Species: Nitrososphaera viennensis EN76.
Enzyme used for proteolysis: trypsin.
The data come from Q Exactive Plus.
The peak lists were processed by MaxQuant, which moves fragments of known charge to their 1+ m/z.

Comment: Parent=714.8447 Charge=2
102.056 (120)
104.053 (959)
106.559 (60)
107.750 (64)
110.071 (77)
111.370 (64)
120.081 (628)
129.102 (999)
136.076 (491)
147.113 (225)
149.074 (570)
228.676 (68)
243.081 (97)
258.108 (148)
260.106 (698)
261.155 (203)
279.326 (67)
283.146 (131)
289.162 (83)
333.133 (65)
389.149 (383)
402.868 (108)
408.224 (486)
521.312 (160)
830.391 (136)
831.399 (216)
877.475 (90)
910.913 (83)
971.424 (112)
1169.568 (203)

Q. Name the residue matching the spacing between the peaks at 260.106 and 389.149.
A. Gap: 129.043 | Match: glutamate (E) | Residue mass: 129.043

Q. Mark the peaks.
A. {"147.113": "y1 +K", "261.155": "y3 +GG", "408.224": "y4 +F", "521.312": "y5 +L", "877.475": "y8 +EQV", "260.106": "b2 +MQ", "389.149": "b3 +E", "129.102": "y1-H2O", "243.081": "b2-NH3", "258.108": "internal QE", "102.056": "immonium E", "104.053": "immonium M", "120.081": "immonium F", "136.076": "immonium Y"}

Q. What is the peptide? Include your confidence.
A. MQEYEQVLFGGK 99%

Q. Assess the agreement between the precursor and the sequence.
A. m/z calculated: 714.8450. Resulting error: -0.5 ppm.